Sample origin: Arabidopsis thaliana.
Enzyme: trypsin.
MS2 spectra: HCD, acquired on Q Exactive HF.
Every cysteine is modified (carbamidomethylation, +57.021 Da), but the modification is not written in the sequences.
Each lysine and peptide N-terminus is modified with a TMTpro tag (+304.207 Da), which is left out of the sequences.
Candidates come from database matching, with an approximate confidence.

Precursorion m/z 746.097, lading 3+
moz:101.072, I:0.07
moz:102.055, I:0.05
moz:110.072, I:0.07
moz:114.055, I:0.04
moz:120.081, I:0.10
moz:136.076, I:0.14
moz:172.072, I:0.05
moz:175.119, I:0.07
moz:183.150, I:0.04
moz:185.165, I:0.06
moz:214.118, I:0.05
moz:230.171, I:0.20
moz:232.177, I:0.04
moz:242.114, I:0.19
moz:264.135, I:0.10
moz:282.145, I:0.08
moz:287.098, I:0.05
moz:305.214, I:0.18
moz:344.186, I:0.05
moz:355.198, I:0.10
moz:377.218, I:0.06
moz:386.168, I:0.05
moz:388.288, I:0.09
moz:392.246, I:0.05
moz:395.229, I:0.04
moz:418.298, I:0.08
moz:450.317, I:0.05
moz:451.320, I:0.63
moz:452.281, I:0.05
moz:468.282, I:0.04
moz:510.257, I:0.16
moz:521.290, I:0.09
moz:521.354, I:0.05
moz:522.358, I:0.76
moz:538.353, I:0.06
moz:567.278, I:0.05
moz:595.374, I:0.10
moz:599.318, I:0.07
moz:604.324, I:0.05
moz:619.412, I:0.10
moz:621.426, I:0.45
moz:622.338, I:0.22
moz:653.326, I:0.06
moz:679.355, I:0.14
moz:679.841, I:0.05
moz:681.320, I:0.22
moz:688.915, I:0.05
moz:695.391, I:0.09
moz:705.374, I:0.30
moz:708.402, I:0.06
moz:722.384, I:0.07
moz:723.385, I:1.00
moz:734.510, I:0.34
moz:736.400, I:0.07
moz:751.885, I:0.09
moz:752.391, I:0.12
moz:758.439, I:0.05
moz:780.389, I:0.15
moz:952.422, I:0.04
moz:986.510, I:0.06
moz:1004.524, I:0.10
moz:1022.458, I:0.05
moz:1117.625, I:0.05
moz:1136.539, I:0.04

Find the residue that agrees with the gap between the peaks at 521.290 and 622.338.
gap=101.048; residue=threonine (T); residue mass=101.048

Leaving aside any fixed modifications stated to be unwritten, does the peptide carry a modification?
No modification to report.

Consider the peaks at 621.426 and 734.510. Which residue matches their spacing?
Delta = 113.084; match: leucine or isoleucine (L/I) (residue mass 113.084).

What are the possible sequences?
SETTPPSIDGNVLVAK
Probability: 99%

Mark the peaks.
ion	m/z
immonium E	102.055
int(GN)	172.072
int(NV)	214.118
int(PPS-H2O)	264.135
int(PPS)	282.145
int(DGN)	287.098
tag ion	305.214
int(DGNV)	386.168
b(1)	392.246
int(PPSI)	395.229
y(1)	451.320
int(PPSID)	510.257
b(2)	521.290
y(2)	522.358
int(PPSIDG)	567.278
b(3)-H2O	604.324
y(3)	621.426
b(3)	622.338
a(4)	695.391
b(4)-H2O	705.374
b(4)	723.385
y(4)	734.510
b(7)-H2O	986.510
b(7)	1004.524

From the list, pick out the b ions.
b1, b2, b3, b4 and b7.

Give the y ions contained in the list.
y1, y2, y3 and y4.